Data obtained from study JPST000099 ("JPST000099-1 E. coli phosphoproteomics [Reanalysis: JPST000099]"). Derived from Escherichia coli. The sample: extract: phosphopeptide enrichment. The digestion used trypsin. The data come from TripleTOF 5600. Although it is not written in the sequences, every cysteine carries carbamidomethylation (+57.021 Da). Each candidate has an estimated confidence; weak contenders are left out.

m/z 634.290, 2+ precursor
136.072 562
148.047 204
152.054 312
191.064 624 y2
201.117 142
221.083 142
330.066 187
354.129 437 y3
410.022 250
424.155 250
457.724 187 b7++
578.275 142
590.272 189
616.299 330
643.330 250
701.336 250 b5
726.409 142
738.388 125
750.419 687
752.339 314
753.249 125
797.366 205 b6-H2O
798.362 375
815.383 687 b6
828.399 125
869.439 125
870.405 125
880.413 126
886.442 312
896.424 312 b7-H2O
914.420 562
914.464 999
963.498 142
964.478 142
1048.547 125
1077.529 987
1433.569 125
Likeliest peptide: KYFDFNVYGD
Probability correct: 90%
Monoisotopic mass: 1266.5557 Da; Matched intensity: 24%; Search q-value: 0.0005; Source protein: Lysine/arginine/ornithine-binding periplasmic protein (argT, P09551); Protein positions: 251-260